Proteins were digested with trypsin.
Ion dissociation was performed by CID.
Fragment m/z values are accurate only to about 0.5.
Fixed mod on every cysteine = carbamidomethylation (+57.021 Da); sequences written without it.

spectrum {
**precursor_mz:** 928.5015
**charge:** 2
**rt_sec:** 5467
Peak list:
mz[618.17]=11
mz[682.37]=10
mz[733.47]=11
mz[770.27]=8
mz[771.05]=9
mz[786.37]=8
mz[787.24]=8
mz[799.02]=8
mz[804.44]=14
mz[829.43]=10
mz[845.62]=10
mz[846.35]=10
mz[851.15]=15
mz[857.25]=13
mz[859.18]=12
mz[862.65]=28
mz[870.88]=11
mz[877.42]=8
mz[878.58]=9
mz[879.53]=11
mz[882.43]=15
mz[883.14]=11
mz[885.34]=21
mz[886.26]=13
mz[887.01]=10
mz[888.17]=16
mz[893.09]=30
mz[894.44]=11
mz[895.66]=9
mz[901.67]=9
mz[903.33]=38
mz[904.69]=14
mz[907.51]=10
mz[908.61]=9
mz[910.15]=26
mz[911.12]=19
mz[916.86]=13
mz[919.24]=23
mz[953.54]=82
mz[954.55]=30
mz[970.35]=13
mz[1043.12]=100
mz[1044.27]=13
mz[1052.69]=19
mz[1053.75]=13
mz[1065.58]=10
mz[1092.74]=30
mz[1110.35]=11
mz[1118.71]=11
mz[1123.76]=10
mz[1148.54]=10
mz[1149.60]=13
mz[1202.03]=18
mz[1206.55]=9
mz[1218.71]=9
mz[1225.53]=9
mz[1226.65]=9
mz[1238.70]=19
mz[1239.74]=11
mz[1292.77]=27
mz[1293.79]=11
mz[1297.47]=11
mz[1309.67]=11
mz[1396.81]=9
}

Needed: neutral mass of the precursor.
Multiplying (m/z − 1.00728) by 2 gives a neutral mass of 1854.988 Da.

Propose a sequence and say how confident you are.
* ACVESADAVPALLWLLK (prob. 99%)

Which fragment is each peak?
  953.54 y8
  1052.69 y9
  1123.76 y10
  1238.70 y11
  1309.67 y12
  1396.81 y13
  893.09 y16++
  618.17 b6
  903.33 b9
  1292.77 y12-NH3
  786.37 b8-H2O
  885.34 b9-H2O
  886.26 b9-H2O isotope
  954.55 y8 isotope
  1053.75 y9 isotope
  1239.74 y11 isotope
  1293.79 y12-NH3 isotope